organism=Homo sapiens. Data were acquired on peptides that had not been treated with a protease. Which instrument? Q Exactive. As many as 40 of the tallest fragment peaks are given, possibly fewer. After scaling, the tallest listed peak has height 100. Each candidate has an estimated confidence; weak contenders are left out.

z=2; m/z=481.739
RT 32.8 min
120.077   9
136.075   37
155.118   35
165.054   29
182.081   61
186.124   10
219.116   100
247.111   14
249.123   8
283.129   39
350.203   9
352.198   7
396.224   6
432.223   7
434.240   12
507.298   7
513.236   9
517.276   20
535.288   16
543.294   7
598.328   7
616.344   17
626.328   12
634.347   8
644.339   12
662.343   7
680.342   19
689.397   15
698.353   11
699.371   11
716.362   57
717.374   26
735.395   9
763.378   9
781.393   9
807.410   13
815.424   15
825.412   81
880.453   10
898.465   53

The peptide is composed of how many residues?
Residues: 8.

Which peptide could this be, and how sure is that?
{"M(ox)VGKTFTY": "99%"}

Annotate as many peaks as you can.
136.075,imm(Y)
182.081,y1
186.124,int(GK)
219.116,a2
247.111,b2
249.123,int(TF)
283.129,y2
432.223,b4
434.240,int(GKTF)
513.236,y4-H2O
616.344,b6-CH4SO
662.343,b6-H2O
680.342,b6
698.353,y6-H2O
716.362,y6
763.378,b7-H2O
781.393,b7
815.424,y7

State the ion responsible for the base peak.
That's a2 at m/z 219.116, in other words the first 2 residues (MV), charge 1+, minus CO.

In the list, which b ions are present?
b2, b4, b6 and b7.

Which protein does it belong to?
Lanosterol 14-alpha demethylase (CYP51A1, Q16850), residues 106 to 113.

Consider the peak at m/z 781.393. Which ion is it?
m/z: 781.393 | Ion: b7 | Description: the first 7 residues (MVGKTFT), charge 1+